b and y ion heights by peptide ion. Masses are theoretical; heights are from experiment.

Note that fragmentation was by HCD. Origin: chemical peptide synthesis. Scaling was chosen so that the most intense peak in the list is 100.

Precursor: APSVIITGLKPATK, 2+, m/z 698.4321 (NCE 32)
147.113 | 13 "y1+"; 169.097 | 20 "b2+"; 248.160 | 11 "y2+"; 256.129 | 26 "b3+"; 355.198 | 52 "b4+"; 416.250 | 75 "y4+"
464.795 | 4 "y9++"; 468.282 | 36 "b5+"; 521.337 | 5 "y10++"; 544.345 | 19 "y5+"; 570.871 | 4 "y11++"; 657.429 | 7 "y6+"
662.914 | 28 "y13++"; 682.413 | 4 "b7+"; 714.451 | 41 "y7+"; 815.499 | 79 "y8+"; 852.519 | 6 "b9+"; 928.583 | 100 "y9+"
1041.667 | 64 "y10+"; 1140.735 | 12 "y11+"; 1227.767 | 26 "y12+"

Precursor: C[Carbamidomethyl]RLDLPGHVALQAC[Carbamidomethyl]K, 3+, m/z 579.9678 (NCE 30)
147.113 | 53 "y1+"; 307.143 | 20 "y2+"; 378.181 | 9 "y3+"; 463.747 | 22 "y8++"; 475.237 | 100 "b8++"; 506.239 | 7 "y4+"
524.771 | 34 "b9++"; 540.785 | 17 "y10++"; 545.250 | 53 "b4+"; 560.290 | 44 "b10++"; 597.327 | 17 "y11++"; 616.832 | 22 "b11++"
619.323 | 21 "y5+"; 658.334 | 28 "b5+"; 680.861 | 6 "b12++"; 690.360 | 88 "y6+"; 716.380 | 17 "b13++"; 789.429 | 51 "y7+"
789.433 | 51 "y14++"; 812.408 | 77 "b7+"

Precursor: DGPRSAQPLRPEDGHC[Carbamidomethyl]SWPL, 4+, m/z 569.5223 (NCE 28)
132.102 | 6 "y1+"; 173.056 | 2 "b2+"; 229.155 | 100 "y2+"; 292.643 | 4 "b6++"; 356.672 | 14 "b7++"; 415.234 | 2 "y3+"
538.597 | 3 "b15+++"; 539.791 | 3 "b10++"; 584.279 | 12 "b6+"; 591.941 | 23 "b16+++"; 620.952 | 69 "b17+++"; 652.839 | 4 "b12++"
677.304 | 50 "y11++"; 682.978 | 43 "b18+++"; 710.352 | 11 "b13++"; 712.337 | 4 "b7+"; 738.863 | 2 "b14++"; 782.372 | 23 "y13++"
807.393 | 12 "b15++"; 930.924 | 6 "b17++"

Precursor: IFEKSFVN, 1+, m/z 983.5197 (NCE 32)
232.129 | 19 "y2+"; 261.160 | 98 "b2+"; 390.202 | 72 "b3+"; 518.297 | 28 "b4+"; 594.325 | 62 "y5+"; 605.329 | 100 "b5+"
723.367 | 15 "y6+"; 752.398 | 64 "b6+"; 851.466 | 92 "b7+"; 870.436 | 15 "y7+"

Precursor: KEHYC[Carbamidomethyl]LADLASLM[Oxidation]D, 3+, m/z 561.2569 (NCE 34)
134.045 | 37 "y1+"; 258.145 | 5 "b2+"; 279.637 | 2 "b4++"; 281.080 | 100 "y2+"; 359.652 | 22 "b5++"; 394.164 | 8 "y3+"
416.195 | 22 "b6++"; 451.713 | 22 "b7++"; 481.196 | 2 "y4+"; 509.227 | 100 "b8++"; 558.267 | 9 "b4+"; 565.769 | 67 "b9++"
601.287 | 47 "b10++"; 644.803 | 32 "b11++"; 701.345 | 2 "b12++"; 718.298 | 10 "b5+"; 831.382 | 8 "b6+"; 902.419 | 7 "b7+"
1017.446 | 18 "b8+"; 1130.530 | 5 "b9+"; 1201.567 | 2 "b10+"; 1288.599 | 1 "b11+"

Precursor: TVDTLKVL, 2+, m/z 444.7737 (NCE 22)
132.102 | 7 "y1+"; 201.123 | 57 "b2+"; 231.170 | 4 "y2+"; 316.150 | 6 "b3+"; 329.692 | 1 "b6++"; 344.716 | 1 "y6++"
359.265 | 5 "y3+"; 379.226 | 1 "b7++"; 394.250 | 2 "y7++"; 417.198 | 2 "b4+"; 472.349 | 4 "y4+"; 530.282 | 2 "b5+"
573.397 | 8 "y5+"; 658.377 | 2 "b6+"; 688.424 | 100 "y6+"; 757.445 | 8 "b7+"; 787.492 | 2 "y7+"

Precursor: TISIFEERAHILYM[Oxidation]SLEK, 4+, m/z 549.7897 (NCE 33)
147.113 | 42 "y1+"; 215.139 | 46 "b2+"; 276.155 | 9 "y2+"; 302.171 | 4 "b3+"; 389.239 | 5 "y3+"; 450.231 | 5 "y7++"
476.271 | 14 "y4+"; 525.284 | 4 "b13+++"; 592.807 | 4 "b10++"; 594.635 | 25 "y14+++"; 623.307 | 14 "y5+"; 632.329 | 10 "y15+++"
641.001 | 6 "b16+++"; 649.349 | 5 "b11++"; 661.340 | 56 "y16+++"; 688.871 | 10 "y11++"; 691.366 | 4 "b6+"; 699.035 | 4 "y17+++"
753.393 | 14 "y12++"; 786.370 | 28 "y6+"; 817.914 | 20 "y13++"; 860.940 | 9 "b14++"; 891.448 | 100 "y14++"; 899.454 | 30 "y7+"
947.990 | 4 "y15++"; 1012.538 | 10 "y8+"

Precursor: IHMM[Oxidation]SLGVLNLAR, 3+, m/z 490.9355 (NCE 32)
175.119 | 25 "y1+"; 246.156 | 14 "y2+"; 251.150 | 12 "b2+"; 265.117 | 3 "b4++"; 293.687 | 2 "y5++"; 359.240 | 16 "y3+"
382.191 | 12 "b3+"; 473.283 | 93 "y4+"; 529.226 | 11 "b4+"; 586.367 | 100 "y5+"; 616.258 | 29 "b5+"; 685.436 | 12 "y6+"
729.342 | 10 "b6+"; 742.457 | 66 "y7+"; 786.364 | 47 "b7+"; 885.432 | 17 "b8+"

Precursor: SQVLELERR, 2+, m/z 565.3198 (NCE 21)
175.119 | 21 "y1+"; 216.098 | 18 "b2+"; 287.177 | 6 "y4++"; 315.166 | 13 "b3+"; 331.220 | 100 "y2+"; 428.250 | 7 "b4+"
457.775 | 5 "y7++"; 573.347 | 10 "y4+"; 670.377 | 6 "b6+"; 799.420 | 45 "b7+"; 815.473 | 5 "y6+"; 955.521 | 18 "b8+"

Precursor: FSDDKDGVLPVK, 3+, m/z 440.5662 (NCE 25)
147.113 | 8 "y1+"; 172.121 | 1 "y3++"; 228.663 | 1 "y4++"; 235.108 | 7 "b2+"; 246.181 | 2 "y2+"; 343.234 | 21 "y3+"
350.135 | 1 "b3+"; 354.645 | 1 "b6++"; 428.269 | 5 "y8++"; 456.318 | 10 "y4+"; 465.162 | 1 "b4+"; 485.782 | 14 "y9++"
489.232 | 1 "b9++"; 537.759 | 1 "b10++"; 543.295 | 35 "y10++"; 555.386 | 1 "y5+"; 586.812 | 100 "y11++"; 612.408 | 6 "y6+"
708.284 | 1 "b6+"; 727.435 | 8 "y7+"; 765.305 | 2 "b7+"; 855.530 | 1 "y8+"; 864.373 | 6 "b8+"; 970.557 | 1 "y9+"
977.457 | 2 "b9+"

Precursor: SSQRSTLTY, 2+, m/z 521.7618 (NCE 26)
175.071 | 4 "b2+"; 182.081 | 79 "y1+"; 283.129 | 74 "y2+"; 324.159 | 3 "b6++"; 380.701 | 7 "b7++"; 396.213 | 2 "y3+"
431.225 | 34 "b8++"; 434.730 | 1 "y7++"; 459.231 | 4 "b4+"; 478.246 | 1 "y8++"; 546.263 | 4 "b5+"; 647.311 | 19 "b6+"
740.394 | 4 "y6+"; 760.395 | 100 "b7+"; 861.442 | 72 "b8+"; 868.452 | 8 "y7+"

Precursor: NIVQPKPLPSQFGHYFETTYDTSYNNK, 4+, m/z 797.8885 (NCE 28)
147.113 | 43 "y1+"; 228.134 | 100 "b2+"; 261.156 | 24 "y2+"; 313.151 | 11 "y5++"; 327.203 | 32 "b3+"; 375.199 | 19 "y3+"
538.262 | 13 "y4+"; 625.294 | 56 "y5+"; 726.342 | 67 "y6+"; 772.423 | 19 "b14++"; 823.354 | 18 "y13++"; 841.369 | 84 "y7+"
927.489 | 16 "b16++"; 992.010 | 26 "b17++"; 1004.432 | 29 "y8+"; 1042.534 | 14 "b18++"; 1093.057 | 12 "b19++"; 1105.480 | 10 "y9+"

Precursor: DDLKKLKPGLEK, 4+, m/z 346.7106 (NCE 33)
147.113 | 100 "y1+"; 231.061 | 9 "b2+"; 272.160 | 39 "y5++"; 276.155 | 15 "y2+"; 336.208 | 8 "y6++"; 347.566 | 7 "y9+++"
385.260 | 24 "y10+++"; 389.239 | 10 "y3+"; 392.750 | 4 "y7++"; 421.261 | 3 "b7++"; 423.603 | 13 "y11+++"; 446.261 | 27 "y4+"
456.797 | 22 "y8++"; 520.845 | 15 "y9++"; 543.314 | 81 "y5+"; 600.335 | 2 "b5+"; 671.409 | 9 "y6+"; 784.493 | 9 "y7+"